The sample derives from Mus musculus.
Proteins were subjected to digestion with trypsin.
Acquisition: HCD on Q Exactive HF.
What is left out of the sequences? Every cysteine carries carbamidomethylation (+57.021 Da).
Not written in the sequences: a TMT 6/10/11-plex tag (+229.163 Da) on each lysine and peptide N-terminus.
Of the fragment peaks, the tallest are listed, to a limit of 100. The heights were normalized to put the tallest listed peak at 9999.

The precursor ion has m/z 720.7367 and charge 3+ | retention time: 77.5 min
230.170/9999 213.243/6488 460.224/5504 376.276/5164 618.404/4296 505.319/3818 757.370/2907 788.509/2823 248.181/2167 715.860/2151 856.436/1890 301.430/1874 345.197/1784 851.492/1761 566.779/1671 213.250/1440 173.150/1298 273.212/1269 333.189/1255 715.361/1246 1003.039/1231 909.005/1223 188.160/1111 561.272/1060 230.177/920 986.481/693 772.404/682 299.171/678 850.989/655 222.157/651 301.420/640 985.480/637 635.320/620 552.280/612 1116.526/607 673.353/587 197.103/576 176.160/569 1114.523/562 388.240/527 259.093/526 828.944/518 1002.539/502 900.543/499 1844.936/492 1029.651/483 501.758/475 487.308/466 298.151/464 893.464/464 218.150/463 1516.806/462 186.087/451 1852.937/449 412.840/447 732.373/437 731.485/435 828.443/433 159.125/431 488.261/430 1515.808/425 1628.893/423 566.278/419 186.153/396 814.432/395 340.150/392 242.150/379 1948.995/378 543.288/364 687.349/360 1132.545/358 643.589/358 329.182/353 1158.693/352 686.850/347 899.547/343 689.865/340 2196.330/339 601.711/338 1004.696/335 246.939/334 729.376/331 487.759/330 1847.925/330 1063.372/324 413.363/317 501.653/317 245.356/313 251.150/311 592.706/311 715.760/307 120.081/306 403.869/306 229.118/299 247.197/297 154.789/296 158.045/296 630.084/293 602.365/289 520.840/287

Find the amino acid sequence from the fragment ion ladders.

Converting the precursor at m/z 720.7367 (3+) to neutral mass gives 2159.188 Da.

y series, read from the C-terminus, beginning at water plus a proton (19.018):
y1 376.276: +357.258 = K(+229.16)
y2 505.319: +129.043 = E
y3 618.404: +113.085 = L/I
y4 731.485: +113.081 = L/I
y5 788.509: +57.024 = G
y7 1029.651: +241.142 = a gap that may be L/I + Q (this step gives no order)
y8 1158.693: +129.042 = E
Mass difference, last y ion to MH+: 1001.50 = an unresolved gap

Series: b; read from: N-terminus; start: a proton (1.007):
b1 345.197: +344.190 = D with the terminal +229.16
b2 460.224: +115.027 = D
b3 561.272: +101.048 = T

Given the precursor mass, the b ion at 561.272 and the y ion at 1158.693 break bonds that are 441.24 apart: an unresolved gap

Together the steps give DDT(441.24 Da)E(241.142 Da)GLLEK, with each open stretch written as its mass. L stands for leucine or isoleucine, which have the same mass.

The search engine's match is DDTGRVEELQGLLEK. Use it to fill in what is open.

GRVE accounts for the 441.24 gap (calc. 441.234).
LQ accounts for the 241.142 gap (calc. 241.143).
The peptide's calculated mass is 2159.184 Da.

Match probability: 0.99
Identified fragments:
m/z 230.170: tag ion
m/z 299.171: int. LQG
m/z 345.197: b1
m/z 376.276: y1
m/z 460.224: b2
m/z 487.308: y2-H2O
m/z 501.758: b7²⁺
m/z 505.319: y2
m/z 561.272: b3
m/z 566.278: b8²⁺
m/z 618.404: y3
m/z 686.850: b10²⁺
m/z 687.349: b10²⁺ iso1
m/z 715.361: b11²⁺
m/z 715.860: b11²⁺ iso1
m/z 731.485: y4
m/z 757.370: b5-NH3
m/z 788.509: y5
m/z 828.443: b13²⁺
m/z 828.944: b13²⁺ iso1
m/z 850.989: y13²⁺
m/z 856.436: b6-NH3
m/z 899.547: y6-NH3
m/z 985.480: b7-NH3
m/z 986.481: b7-NH3 iso1
m/z 1029.651: y7
m/z 1114.523: b8-NH3
m/z 1158.693: y8